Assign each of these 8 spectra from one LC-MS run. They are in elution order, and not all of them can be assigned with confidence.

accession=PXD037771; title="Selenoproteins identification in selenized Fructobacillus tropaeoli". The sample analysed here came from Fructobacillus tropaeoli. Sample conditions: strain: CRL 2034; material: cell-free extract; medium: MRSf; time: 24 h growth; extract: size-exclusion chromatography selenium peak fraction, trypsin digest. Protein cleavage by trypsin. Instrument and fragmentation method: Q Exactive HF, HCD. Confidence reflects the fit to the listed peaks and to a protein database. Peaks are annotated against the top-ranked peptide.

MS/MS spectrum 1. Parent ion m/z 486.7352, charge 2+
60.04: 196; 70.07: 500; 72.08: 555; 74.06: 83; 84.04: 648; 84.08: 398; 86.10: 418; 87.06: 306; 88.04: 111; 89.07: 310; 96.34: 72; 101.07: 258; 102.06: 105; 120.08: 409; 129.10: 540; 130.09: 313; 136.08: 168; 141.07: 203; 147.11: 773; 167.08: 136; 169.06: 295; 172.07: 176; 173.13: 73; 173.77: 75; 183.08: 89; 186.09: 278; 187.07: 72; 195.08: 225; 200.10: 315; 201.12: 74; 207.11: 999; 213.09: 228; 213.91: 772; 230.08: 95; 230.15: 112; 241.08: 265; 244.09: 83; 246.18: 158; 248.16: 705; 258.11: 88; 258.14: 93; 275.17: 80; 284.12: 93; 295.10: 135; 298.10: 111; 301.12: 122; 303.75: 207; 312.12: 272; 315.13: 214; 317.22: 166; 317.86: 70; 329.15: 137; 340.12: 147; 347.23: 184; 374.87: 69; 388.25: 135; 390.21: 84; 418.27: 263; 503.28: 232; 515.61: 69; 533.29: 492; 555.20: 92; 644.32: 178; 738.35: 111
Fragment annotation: no ion series assigned
Rank 1: no confident match

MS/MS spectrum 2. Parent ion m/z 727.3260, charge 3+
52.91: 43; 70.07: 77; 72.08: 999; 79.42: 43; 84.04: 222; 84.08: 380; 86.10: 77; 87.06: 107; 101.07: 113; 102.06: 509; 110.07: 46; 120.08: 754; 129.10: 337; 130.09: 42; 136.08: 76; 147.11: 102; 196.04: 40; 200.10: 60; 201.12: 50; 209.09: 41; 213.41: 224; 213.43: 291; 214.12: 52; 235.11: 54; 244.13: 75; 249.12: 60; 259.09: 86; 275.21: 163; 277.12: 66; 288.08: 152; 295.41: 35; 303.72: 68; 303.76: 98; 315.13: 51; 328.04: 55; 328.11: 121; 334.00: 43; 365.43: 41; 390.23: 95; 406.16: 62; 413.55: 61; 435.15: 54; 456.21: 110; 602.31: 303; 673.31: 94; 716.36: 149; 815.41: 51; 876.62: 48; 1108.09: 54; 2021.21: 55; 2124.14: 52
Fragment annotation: immonium P = 70.07; immonium V = 72.08; immonium E-H2O = 84.04; immonium K-NH3 = 84.08; immonium N = 87.06; immonium E = 102.06; immonium F = 120.08; y1-H2O = 129.10; y1-NH3 = 130.09; y1 = 147.11; internal TV = 201.12; internal VN = 214.12; b2 = 244.13; internal FE-CO = 249.12; internal EE = 259.09; y2 = 275.21; internal FE = 277.12; internal DGD = 288.08; internal PDD = 328.11; y3 = 390.23; internal DGDF = 435.15; internal PDDK = 456.21; y5 = 602.31; b6 = 673.31; y6 = 716.36; y7 = 815.41
Rank 1: KDDNTVDGDFEEVNPDDKK, fairly high, 90%
Modifications: none | Precursor mass error: +0.4 ppm | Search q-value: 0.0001

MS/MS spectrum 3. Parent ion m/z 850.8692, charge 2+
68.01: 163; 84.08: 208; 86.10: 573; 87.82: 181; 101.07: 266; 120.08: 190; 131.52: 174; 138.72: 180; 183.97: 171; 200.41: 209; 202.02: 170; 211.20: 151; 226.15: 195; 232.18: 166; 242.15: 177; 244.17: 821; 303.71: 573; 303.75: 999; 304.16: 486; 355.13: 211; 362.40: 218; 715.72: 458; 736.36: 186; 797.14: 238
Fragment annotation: no ion series assigned
Rank 1: no confident match

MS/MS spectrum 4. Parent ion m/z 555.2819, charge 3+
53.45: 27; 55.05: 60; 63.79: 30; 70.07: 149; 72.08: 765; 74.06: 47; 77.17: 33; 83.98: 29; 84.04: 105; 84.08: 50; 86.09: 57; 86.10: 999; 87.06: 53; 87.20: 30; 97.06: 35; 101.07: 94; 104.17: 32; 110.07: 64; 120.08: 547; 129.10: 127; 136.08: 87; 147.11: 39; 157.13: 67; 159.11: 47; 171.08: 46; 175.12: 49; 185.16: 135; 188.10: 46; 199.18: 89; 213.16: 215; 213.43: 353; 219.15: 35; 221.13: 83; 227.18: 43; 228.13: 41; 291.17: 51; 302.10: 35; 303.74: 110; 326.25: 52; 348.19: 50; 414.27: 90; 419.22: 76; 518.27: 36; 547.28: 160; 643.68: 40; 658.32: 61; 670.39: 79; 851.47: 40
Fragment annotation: immonium V = 72.08; y1 2+ = 74.06; immonium Q-NH3 = 84.04; immonium K-NH3 = 84.08; immonium L/I = 86.10; a1 = 87.06; immonium Q = 101.07; immonium F = 120.08; y1-H2O = 129.10; y1 = 147.11; a2 = 188.10; internal LL-CO = 199.18; internal LL = 227.18; internal VQ = 228.13; y3 = 291.17; internal DAD = 302.10; y4 = 348.19; y5 = 419.22; y7 = 547.28; y8-NH3 = 658.32
Rank 1: NTDADLLFVQGAAGSGK, fairly high, 90%
Modifications: none | Precursor mass error: +1.5 ppm | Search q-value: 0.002

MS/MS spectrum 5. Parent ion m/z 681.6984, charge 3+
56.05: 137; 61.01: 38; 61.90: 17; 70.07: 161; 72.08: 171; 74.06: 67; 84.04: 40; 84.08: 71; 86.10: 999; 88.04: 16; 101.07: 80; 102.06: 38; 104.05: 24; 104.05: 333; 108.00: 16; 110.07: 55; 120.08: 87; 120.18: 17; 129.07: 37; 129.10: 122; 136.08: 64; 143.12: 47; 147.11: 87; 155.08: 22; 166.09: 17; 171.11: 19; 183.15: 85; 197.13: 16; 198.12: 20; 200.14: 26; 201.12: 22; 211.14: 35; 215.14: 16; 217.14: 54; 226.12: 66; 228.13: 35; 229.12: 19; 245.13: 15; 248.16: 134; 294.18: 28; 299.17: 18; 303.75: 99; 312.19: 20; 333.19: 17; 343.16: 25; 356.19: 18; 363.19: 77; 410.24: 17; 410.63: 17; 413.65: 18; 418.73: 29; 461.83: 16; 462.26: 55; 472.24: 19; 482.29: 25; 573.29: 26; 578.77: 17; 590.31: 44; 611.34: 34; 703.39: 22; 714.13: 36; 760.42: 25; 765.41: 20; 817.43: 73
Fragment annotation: immonium P = 70.07; immonium V = 72.08; y1 2+ = 74.06; immonium E-H2O = 84.04; immonium K-NH3 = 84.08; immonium L/I = 86.10; immonium D = 88.04; a2 = 101.07; immonium E = 102.06; immonium M = 104.05; b2 = 129.07; y1-H2O = 129.10; internal GL-CO = 143.12; y1 = 147.11; internal GL = 171.11; internal PI-CO = 183.15; internal IT-H2O = 197.13; a3 = 198.12; internal QV-CO = 200.14; internal PI = 211.14; internal IT = 215.14; internal ML-CO = 217.14; b3 = 226.12; internal QV = 228.13; internal ML = 245.13; y2 = 248.16; internal PIT-H2O = 294.18; internal GIQ = 299.17; internal PIT = 312.19; internal QVD = 343.16; internal GGIQ = 356.19; y3 = 363.19; y4 = 462.26; internal PITGL = 482.29; y5-NH3 = 573.29; y5 = 590.31; internal PITGLE = 611.34; y6 = 703.39; y7 = 760.42; y8 = 817.43
Rank 1: GAPITGLEATAMLGGIQVDTK, high, 99%
Modifications: none | Precursor mass error: +0.8 ppm | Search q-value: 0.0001

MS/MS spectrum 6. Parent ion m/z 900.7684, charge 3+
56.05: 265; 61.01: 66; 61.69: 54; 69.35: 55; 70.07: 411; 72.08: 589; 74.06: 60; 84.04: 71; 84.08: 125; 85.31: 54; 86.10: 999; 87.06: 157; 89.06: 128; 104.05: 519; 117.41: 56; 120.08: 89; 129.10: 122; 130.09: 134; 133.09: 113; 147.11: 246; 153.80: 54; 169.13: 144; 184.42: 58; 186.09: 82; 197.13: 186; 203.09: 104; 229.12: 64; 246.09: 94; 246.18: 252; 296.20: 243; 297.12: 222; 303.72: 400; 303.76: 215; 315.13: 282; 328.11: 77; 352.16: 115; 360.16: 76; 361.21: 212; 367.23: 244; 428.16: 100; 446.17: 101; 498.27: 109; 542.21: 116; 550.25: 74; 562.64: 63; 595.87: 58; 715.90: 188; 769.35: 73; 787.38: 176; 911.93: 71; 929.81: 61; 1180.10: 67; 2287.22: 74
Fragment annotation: no ion series assigned
Rank 1: no peptide assigned

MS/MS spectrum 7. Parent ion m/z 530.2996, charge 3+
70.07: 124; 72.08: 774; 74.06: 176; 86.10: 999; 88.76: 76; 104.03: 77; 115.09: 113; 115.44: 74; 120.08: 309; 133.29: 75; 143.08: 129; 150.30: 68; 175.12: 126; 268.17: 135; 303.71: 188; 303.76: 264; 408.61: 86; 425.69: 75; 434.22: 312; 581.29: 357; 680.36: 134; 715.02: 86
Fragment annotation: immonium P = 70.07; immonium V = 72.08; immonium T = 74.06; immonium L/I = 86.10; a2 = 115.09; immonium F = 120.08; b2 = 143.08; y1 = 175.12; internal PGI = 268.17; y4 = 434.22; y5 = 581.29; y6 = 680.36
Rank 1: AATPGILTAIVFGMAR, fairly high, 90%
Modifications: none | Precursor mass error: -2.3 ppm | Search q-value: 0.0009

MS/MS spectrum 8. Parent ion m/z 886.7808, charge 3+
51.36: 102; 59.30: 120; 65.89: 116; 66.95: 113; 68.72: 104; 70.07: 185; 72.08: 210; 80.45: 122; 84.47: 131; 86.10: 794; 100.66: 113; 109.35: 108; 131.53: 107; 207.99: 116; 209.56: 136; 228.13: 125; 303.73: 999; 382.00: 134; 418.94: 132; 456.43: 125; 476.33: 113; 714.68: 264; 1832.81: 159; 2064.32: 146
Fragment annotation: no ion series assigned
Rank 1: unidentified